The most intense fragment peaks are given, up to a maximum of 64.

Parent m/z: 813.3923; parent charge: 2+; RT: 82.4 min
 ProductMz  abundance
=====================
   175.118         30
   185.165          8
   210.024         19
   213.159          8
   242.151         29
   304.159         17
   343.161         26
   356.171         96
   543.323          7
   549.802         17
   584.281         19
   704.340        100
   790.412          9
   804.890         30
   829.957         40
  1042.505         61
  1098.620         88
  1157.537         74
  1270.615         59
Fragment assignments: [(175.12, "y1"), (790.41, "y6"), (1042.51, "y8"), (1157.54, "y9"), (1270.62, "y10"), (704.34, "y11^2"), (356.17, "b3"), (584.28, "b5")]
Plausible peptides:
#1 FAHLDHDTLTHYR - 75%
#2 FAHIDHDTLTHYR - 25%
Leucine and isoleucine cannot be told apart here.
Neutral mass: 1624.770 Da

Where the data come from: Material from Pseudomonas putida KT2440 was analysed. The sample: strain: PaW85 (KT2440 isogenic); material: whole cells; genotype: truA deletion; medium: M9 glucose + casamino acids; time: mid-log phase. The proteins were cleaved with trypsin. For these measurements the instrument was LTQ Orbitrap XL.